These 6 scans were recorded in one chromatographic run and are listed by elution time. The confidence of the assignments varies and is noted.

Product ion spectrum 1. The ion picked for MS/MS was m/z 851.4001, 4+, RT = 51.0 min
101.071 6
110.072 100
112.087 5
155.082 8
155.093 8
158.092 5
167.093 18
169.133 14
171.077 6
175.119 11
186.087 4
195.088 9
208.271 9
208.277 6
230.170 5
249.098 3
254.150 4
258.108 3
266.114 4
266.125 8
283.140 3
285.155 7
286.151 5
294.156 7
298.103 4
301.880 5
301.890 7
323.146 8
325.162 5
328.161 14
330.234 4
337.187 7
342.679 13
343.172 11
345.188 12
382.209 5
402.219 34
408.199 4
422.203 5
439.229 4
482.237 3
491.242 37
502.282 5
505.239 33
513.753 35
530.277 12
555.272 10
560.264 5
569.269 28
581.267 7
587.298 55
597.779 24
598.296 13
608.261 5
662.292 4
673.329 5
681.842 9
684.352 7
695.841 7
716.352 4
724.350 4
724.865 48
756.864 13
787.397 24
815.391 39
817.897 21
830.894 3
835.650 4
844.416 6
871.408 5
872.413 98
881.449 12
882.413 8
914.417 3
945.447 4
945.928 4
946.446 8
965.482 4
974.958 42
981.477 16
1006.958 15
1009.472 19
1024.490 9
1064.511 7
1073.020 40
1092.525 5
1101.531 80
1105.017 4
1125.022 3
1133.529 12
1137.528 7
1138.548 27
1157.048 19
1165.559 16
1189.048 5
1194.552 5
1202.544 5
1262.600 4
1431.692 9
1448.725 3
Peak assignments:
* 101.07 = imm. Q
* 110.07 = imm. H
* 112.09 = imm. R-NH3
* 155.08 = internal-GP
* 158.09 = y1-NH3
* 167.09 = internal-GH-CO
* 171.08 = internal-P[+15.9949]G
* 175.12 = y1
* 186.09 = internal-QG
* 195.09 = internal-GH
* 230.17 = cleaved tag
* 254.15 = internal-GPV
* 258.11 = internal-QE
* 266.13 = internal-HQ
* 283.14 = internal-QGP
* 285.16 = internal-VGQ
* 323.15 = internal-GHQ
* 328.16 = y3-NH3
* 345.19 = y3
* 382.21 = internal-QGPV
* 402.22 = b2
* 502.28 = a3
* 505.24 = b8^2+
* 530.28 = b3
* 560.26 = b9-H2O^2+
* 569.27 = b9^2+
* 587.30 = b4
* 597.78 = b10^2+
* 598.30 = y6-CH4SO
* 608.26 = internal-PMGHQG
* 662.29 = y6
* 684.35 = b5
* 695.84 = b12^2+
* 724.35 = b13^2+
* 724.87 = y15-CH4SO^2+
* 756.86 = y15^2+
* 787.40 = a6
* 815.39 = b6
* 844.42 = a7
* 872.41 = b7
* 881.45 = y9-CH4SO
* 882.41 = y18-CH4SO^2+
* 914.42 = y18^2+
* 945.45 = y9
* 945.93 = b17^2+
* 974.96 = y20-CH4SO^2+
* 981.48 = a8
* 1006.96 = y20^2+
* 1009.47 = b8
* 1073.02 = y22-CH4SO^2+
* 1101.53 = y23-CH4SO^2+
* 1105.02 = y22^2+
* 1125.02 = y23-NH3^2+
* 1133.53 = y23^2+
* 1137.53 = b9
* 1138.55 = y12-CH4SO
* 1189.05 = y24-NH3^2+
* 1194.55 = b10
* 1202.54 = y12
* 1448.73 = y15-CH4SO
Possible peptides:
1. [+229.1629]-GDQGPMGHQGPVGQEGEPGRP[+15.9949]GSP[+15.9949]GLP[+15.9949]GM[+15.9949]P[+15.9949]GR, 0.70
Precursor neutral mass: 3401.571 Da

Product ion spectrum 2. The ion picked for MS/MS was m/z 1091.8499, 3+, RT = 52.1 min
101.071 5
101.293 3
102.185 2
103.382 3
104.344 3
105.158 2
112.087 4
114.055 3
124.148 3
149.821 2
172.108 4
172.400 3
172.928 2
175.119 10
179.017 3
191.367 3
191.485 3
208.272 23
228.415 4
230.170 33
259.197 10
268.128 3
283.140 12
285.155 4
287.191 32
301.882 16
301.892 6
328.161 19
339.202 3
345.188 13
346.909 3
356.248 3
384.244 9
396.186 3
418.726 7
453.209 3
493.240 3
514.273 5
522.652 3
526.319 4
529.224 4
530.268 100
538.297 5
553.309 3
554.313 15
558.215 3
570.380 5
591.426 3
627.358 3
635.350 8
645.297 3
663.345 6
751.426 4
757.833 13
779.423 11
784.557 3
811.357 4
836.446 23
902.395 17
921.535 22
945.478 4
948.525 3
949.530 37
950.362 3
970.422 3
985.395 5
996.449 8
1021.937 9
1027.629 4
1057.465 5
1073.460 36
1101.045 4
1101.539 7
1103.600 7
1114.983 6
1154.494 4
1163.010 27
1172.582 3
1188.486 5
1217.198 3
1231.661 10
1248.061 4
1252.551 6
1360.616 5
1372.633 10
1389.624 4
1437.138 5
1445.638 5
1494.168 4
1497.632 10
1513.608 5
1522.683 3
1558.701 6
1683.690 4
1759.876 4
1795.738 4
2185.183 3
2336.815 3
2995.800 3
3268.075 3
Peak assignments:
* 101.07 = imm. Q
* 112.09 = imm. R-NH3
* 175.12 = y1
* 230.17 = cleaved tag
* 259.20 = a1
* 268.13 = internal-PP[+15.9949]G
* 283.14 = internal-GPQ
* 287.19 = b1
* 328.16 = y3-NH3
* 345.19 = y3
* 356.25 = a2
* 384.24 = b2
* 396.19 = internal-P[+15.9949]GPQ
* 453.21 = internal-P[+15.9949]GPQG
* 493.24 = internal-PP[+15.9949]GPQ
* 526.32 = a4
* 529.22 = internal-P[+15.9949]GTAGE
* 530.27 = y5
* 554.31 = b4
* 558.22 = internal-P[+15.9949]GSDGQ
* 645.30 = y6
* 751.43 = a6
* 757.83 = y15^2+
* 779.42 = b6
* 836.45 = b7
* 902.40 = y9
* 921.54 = a8
* 949.53 = b8
* 996.45 = y31^3+
* 1021.94 = y21^2+
* 1073.46 = y11
* 1101.05 = b21^2+
* 1101.54 = b21^2+ iso1
* 1103.60 = b10
* 1154.49 = y24-NH3^2+
* 1163.01 = y24^2+
* 1188.49 = y12
* 1231.66 = b11
* 1248.06 = y26^2+
* 1360.62 = y28^2+
* 1372.63 = b27^2+
* 1437.14 = y30-NH3^2+
* 1445.64 = y30^2+
* 1494.17 = y31^2+
* 1497.63 = y15-NH3
* 1683.69 = y17-NH3
* 1759.88 = b17
Possible peptides:
1. [+229.1629]-GPP[+15.9949]GPQGLPGQP[+15.9949]GTAGEP[+15.9949]GRDGNP[+15.9949]GSDGQP[+15.9949]GR, 0.75
Precursor neutral mass: 3272.528 Da

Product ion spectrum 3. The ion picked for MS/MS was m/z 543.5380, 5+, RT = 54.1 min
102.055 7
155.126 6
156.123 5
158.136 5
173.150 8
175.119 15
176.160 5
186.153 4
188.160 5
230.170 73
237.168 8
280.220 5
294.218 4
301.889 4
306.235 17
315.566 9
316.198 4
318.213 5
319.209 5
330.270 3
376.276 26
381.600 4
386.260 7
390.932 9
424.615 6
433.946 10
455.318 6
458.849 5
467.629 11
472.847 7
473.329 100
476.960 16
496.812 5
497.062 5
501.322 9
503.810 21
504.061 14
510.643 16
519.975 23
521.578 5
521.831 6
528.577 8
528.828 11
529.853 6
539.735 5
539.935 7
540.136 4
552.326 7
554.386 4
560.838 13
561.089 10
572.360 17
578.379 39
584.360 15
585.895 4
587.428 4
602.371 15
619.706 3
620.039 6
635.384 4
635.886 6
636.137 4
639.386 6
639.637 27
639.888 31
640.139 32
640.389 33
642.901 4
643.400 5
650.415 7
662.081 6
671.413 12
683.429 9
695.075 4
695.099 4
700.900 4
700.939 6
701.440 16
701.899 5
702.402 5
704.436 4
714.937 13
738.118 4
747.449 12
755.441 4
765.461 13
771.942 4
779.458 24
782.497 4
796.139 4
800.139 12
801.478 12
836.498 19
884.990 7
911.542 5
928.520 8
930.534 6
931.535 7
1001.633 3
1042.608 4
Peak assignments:
* 102.06 = imm. E
* 230.17 = cleaved tag
* 237.17 = y2^2+
* 294.22 = b1^2+
* 315.57 = b2^3+
* 376.28 = y1
* 390.93 = b4^3+
* 433.95 = b5^3+
* 455.32 = y2-H2O
* 472.85 = b2^2+
* 473.33 = y2
* 476.96 = b6^3+
* 519.98 = b7^3+
* 529.85 = y5^2+
* 539.74 = precursor-H2O^5+
* 539.94 = precursor-NH3^5+
* 540.14 = precursor-NH3^5+ iso1
* 552.33 = b8^3+
* 554.39 = internal-PK[+229.1629]V
* 578.38 = y6^2+
* 584.36 = y3-H2O
* 585.90 = b4^2+
* 587.43 = b1
* 602.37 = y3
* 642.90 = y7^2+
* 643.40 = y7^2+ iso1
* 650.42 = b5^2+
* 671.41 = b9^3+
* 683.43 = y4-H2O
* 701.44 = y4
* 704.44 = b10^3+
* 714.94 = b6^2+
* 747.45 = b11^3+
* 771.94 = y9^2+
* 779.46 = b7^2+
* 884.99 = y11^2+
Possible peptides:
1. [+229.1629]-K[+229.1629]K[+229.1629]PEEEEPK[+229.1629]VEPK[+229.1629] at M+1, 0.99
Calculated mass: 2711.6447 Da | Precursor neutral mass: 2712.654 Da (M+1 peak) | Order taken from the database: P3-E4

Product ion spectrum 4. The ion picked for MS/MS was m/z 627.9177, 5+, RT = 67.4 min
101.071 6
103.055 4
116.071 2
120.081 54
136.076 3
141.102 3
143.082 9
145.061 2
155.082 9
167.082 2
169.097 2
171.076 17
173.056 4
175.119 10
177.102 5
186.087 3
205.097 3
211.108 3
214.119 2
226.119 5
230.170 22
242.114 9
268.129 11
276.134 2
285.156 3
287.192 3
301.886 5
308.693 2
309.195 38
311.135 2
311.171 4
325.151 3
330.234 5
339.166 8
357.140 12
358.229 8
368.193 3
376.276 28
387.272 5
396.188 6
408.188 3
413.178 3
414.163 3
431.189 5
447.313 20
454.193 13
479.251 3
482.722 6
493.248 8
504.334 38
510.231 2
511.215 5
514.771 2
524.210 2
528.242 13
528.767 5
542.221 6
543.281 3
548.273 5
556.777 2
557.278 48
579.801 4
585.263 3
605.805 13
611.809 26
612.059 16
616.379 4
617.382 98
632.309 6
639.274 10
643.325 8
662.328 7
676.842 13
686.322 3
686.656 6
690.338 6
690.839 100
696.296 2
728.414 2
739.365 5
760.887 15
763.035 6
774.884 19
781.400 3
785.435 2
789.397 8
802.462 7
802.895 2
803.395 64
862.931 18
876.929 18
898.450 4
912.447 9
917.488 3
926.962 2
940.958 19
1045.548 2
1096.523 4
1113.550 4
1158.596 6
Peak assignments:
* 101.07 = imm. Q
* 120.08 = imm. F
* 141.10 = internal-PA-CO
* 143.08 = internal-P[+15.9949]G-CO
* 145.06 = internal-GD-CO
* 155.08 = internal-GP
* 169.10 = internal-PA
* 171.08 = internal-P[+15.9949]G
* 173.06 = internal-GD
* 177.10 = internal-GF-CO
* 186.09 = internal-GQ
* 205.10 = internal-GF
* 211.11 = internal-PP[+15.9949]
* 214.12 = internal-QP[+15.9949]-CO
* 226.12 = internal-AGP
* 230.17 = cleaved tag
* 242.11 = internal-QP[+15.9949]
* 268.13 = internal-GPP[+15.9949]
* 276.13 = internal-AGF
* 287.19 = b1
* 309.20 = y4^2+
* 325.15 = internal-GPP[+15.9949]G
* 330.23 = a2
* 339.17 = internal-AGPP[+15.9949]
* 357.14 = internal-AP[+15.9949]GD
* 358.23 = b2
* 376.28 = y1
* 396.19 = internal-P[+15.9949]GPAG
* 414.16 = internal-DGQP[+15.9949]
* 447.31 = y2
* 454.19 = internal-PP[+15.9949]GAD
* 493.25 = b8^2+
* 504.33 = y3
* 511.22 = internal-PP[+15.9949]GADG
* 528.77 = b9^2+
* 542.22 = internal-P[+15.9949]GADGQ
* 548.27 = b10-H2O^2+
* 557.28 = b10^2+
* 579.80 = y10^2+
* 605.81 = b11^2+
* 617.38 = y4
* 643.33 = b5
* 662.33 = b12^2+
* 690.84 = b13^2+
* 728.41 = y5-NH3
* 739.37 = b14^2+
* 774.88 = b15^2+
* 785.44 = y6-NH3
* 802.46 = y6
* 803.40 = b16^2+
* 876.93 = b17^2+
* 898.45 = y18-NH3^2+
* 912.45 = b18^2+
* 917.49 = y7
* 940.96 = b19^2+
* 1045.55 = y9
* 1096.52 = b10-NH3
* 1113.55 = b10
* 1158.60 = y10
Possible peptides:
1. [+229.1629]-GAP[+15.9949]GDRGEAGPP[+15.9949]GPAGFAGPP[+15.9949]GADGQP[+15.9949]GAK[+229.1629], 0.70
Precursor neutral mass: 3134.552 Da

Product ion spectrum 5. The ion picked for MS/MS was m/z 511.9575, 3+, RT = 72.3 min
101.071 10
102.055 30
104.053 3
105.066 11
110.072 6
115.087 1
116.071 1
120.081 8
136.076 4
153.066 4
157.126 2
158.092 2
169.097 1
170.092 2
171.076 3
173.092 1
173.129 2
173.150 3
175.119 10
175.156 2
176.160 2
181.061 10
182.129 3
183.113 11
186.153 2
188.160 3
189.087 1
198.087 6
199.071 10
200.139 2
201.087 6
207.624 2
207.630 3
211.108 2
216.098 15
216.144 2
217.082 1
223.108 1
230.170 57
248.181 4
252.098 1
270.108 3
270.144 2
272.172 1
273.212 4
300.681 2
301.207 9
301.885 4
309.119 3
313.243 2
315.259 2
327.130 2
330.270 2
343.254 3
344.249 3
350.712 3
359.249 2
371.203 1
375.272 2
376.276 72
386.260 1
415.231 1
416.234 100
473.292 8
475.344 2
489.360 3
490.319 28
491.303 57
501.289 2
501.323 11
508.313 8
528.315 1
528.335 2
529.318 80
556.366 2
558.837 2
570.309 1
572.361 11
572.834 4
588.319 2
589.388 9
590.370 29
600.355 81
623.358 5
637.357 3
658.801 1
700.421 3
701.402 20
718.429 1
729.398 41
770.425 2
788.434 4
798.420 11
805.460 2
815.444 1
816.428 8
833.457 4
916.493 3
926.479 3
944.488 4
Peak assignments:
* 101.07 = imm. Q
* 102.06 = imm. E
* 173.09 = internal-AE-CO
* 189.09 = internal-ES-CO
* 198.09 = internal-SQ-H2O
* 199.07 = internal-ES-H2O
* 201.09 = internal-AE
* 216.10 = internal-SQ
* 217.08 = internal-ES
* 230.17 = cleaved tag
* 273.21 = a1
* 301.21 = b1
* 359.25 = y1-NH3
* 376.28 = y1
* 416.23 = b2
* 473.29 = y2-H2O
* 491.30 = y2
* 501.32 = a3
* 529.32 = b3
* 572.36 = y3-H2O
* 590.37 = y3
* 600.36 = b4
* 700.42 = y4-H2O
* 701.40 = y4-NH3
* 718.43 = y4
* 729.40 = b5
* 788.43 = y5-NH3
* 798.42 = b6-H2O
* 805.46 = y5
* 816.43 = b6
* 916.49 = y6-H2O
* 926.48 = b7-H2O
* 944.49 = b7
Possible peptides:
1. [+229.1629]-ADIAESQVN[+0.9840]K[+229.1629], 0.99
Calculated mass: 1532.8452 Da | Precursor neutral mass: 1532.851 Da | Order taken from the database: none

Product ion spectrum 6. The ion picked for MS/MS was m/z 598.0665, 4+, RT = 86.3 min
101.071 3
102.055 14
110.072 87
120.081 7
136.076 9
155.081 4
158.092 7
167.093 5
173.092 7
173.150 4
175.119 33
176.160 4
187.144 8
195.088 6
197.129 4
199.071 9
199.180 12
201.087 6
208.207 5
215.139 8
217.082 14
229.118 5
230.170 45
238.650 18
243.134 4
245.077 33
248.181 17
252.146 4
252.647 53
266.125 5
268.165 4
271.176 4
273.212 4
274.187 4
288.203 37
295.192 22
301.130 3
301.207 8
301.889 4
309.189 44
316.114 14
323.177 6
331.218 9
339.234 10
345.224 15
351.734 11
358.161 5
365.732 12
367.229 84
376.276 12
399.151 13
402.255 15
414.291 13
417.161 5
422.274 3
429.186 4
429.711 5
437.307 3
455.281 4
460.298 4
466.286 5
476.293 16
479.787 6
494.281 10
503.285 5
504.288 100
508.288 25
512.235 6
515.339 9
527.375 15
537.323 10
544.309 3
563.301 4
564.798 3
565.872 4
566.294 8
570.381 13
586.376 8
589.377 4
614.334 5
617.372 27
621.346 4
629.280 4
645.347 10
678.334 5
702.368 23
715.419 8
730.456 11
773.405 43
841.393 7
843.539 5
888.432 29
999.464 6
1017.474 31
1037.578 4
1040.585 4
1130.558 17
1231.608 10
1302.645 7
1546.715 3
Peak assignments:
* 102.06 = imm. E
* 110.07 = imm. H
* 136.08 = imm. Y
* 155.08 = internal-AT-H2O
* 158.09 = y1-NH3
* 167.09 = internal-GH-CO
* 173.09 = internal-AT
* 175.12 = y1
* 187.14 = internal-TL-CO
* 195.09 = internal-GH
* 197.13 = internal-TL-H2O
* 201.09 = internal-EA
* 215.14 = internal-TL
* 217.08 = internal-N[+0.9840]E-CO
* 229.12 = internal-IN[+0.9840]
* 230.17 = cleaved tag
* 243.13 = internal-LE
* 245.08 = internal-N[+0.9840]E
* 252.65 = b2^2+
* 266.13 = internal-AGH
* 274.19 = y2
* 301.13 = internal-HY
* 309.19 = b3^2+
* 316.11 = internal-N[+0.9840]EA
* 323.18 = y5^2+
* 339.23 = a1
* 345.22 = y3
* 358.16 = internal-IN[+0.9840]E
* 365.73 = b4^2+
* 367.23 = b1
* 417.16 = internal-N[+0.9840]EAT
* 422.27 = b5^2+
* 429.19 = internal-AGHY
* 476.29 = a2
* 479.79 = b6^2+
* 504.29 = b2
* 508.29 = y4
* 544.31 = b7^2+
* 563.30 = b13^3+
* 589.38 = a3
* 617.37 = b3
* 621.35 = b9-H2O^2+
* 645.35 = y5
* 702.37 = y6
* 730.46 = b4
* 773.41 = y7
* 843.54 = b5
* 888.43 = y8
* 999.46 = y9-H2O
* 1017.47 = y9
* 1130.56 = y10
* 1231.61 = y11
* 1302.65 = y12
* 1546.72 = y14
Possible peptides:
1. [+229.1629]-HHLIIN[+0.9840]EATLEDAGHYAVR, 0.99
Calculated mass: 2388.2389 Da | Precursor neutral mass: 2388.237 Da | Order taken from the database: none

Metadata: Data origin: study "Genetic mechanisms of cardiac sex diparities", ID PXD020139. Organism(s): Mus musculus. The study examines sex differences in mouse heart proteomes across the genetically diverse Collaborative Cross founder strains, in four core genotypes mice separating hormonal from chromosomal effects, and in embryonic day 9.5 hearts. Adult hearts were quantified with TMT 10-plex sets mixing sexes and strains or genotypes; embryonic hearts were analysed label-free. The sample: material: heart; mixed conditions: sexes and strains or genotypes in one TMT set; fraction: 3. Protein cleavage by trypsin. Tandem mass spectra were obtained on Q Exactive HF by means of HCD fragmentation.